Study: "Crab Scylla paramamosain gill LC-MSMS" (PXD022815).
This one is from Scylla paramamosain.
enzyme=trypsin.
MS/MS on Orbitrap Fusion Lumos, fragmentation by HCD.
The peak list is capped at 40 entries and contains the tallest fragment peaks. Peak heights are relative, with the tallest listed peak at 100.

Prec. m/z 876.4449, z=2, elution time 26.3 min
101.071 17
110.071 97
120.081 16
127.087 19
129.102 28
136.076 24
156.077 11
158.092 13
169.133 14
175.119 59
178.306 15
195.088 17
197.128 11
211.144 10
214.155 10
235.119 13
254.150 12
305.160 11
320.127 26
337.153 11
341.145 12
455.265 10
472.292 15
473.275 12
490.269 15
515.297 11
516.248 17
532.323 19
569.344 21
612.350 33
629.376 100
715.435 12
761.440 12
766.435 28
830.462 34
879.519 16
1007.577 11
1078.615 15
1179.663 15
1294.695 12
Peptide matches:
1) NSQQDTAQIHPPIFR, 99%
Modified residues: none; Calculated monoisotopic mass: 1750.8751 Da; Precursor mass error: +0.1 ppm; Explained intensity: 59%; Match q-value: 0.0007; Source protein: Uncharacterized protein (O3P69_015761, A0AAW0T7B0); Location: 127-141; Species: Scylla paramamosain; Stretches of unproven order: N1-Q4, P12-F14
Matched peaks: 101.071 = Imm-Q, 110.071 = Imm-H, 120.081 = Imm-F, 158.092 = y1-17, 175.119 = y1, 211.144 = internal PI, 235.119 = internal HP, 305.160 = y2-17, 455.265 = internal PPIF, 515.297 = y4-17, 532.323 = y4, 612.350 = y5-17, 629.376 = y5, 766.435 = y6, 879.519 = y7, 1007.577 = y8, 1078.615 = y9, 1179.663 = y10, 1294.695 = y11